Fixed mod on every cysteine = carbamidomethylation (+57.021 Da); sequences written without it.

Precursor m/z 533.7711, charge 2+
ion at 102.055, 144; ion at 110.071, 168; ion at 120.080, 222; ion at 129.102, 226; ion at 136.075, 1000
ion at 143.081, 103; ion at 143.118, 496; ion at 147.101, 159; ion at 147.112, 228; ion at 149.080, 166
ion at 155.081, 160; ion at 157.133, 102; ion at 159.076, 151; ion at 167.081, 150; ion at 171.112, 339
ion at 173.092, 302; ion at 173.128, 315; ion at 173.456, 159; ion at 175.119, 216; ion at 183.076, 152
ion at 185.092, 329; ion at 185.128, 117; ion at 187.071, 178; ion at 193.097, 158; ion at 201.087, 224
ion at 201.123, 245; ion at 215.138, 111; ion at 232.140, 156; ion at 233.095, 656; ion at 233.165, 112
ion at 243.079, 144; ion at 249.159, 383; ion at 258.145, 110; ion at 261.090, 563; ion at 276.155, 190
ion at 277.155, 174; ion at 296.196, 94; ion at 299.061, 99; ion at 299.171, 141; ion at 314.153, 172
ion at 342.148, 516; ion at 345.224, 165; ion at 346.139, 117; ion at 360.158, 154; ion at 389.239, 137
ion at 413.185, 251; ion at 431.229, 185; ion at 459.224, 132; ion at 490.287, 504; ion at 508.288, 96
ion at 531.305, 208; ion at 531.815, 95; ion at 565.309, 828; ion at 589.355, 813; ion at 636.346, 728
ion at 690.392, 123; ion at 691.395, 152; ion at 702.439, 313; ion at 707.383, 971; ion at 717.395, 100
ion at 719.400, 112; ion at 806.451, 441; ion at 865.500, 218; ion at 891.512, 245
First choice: EMVAAGYLGR
Confidence in the match: 99%
PTMs: none; Chemical formula: C46H75N13O14S; Calculated monoisotopic mass: 1065.5277 Da; Error: -0.1 ppm; Order not shown by the fragments: E1-M2
Labelled peaks:
ion	m/z
a(1)	102.06
Y immonium	136.08
int(AA)	143.08
int(VA-CO)	143.12
int(VA)	171.11
y(1)	175.12
y(2)	232.14
a(2)	233.10
b(2)-H2O	243.08
int(YL-CO)	249.16
b(2)	261.09
int(YL)	277.16
int(VAAG)	299.17
b(3)-H2O	342.15
y(3)	345.22
b(3)	360.16
b(4)-H2O	413.19
y(4)	508.29
y(5)	565.31
y(6)	636.35
y(7)	707.38
y(8)	806.45

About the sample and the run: Digestion: trypsin. MS instrument: Orbitrap Fusion | fragmentation: HCD.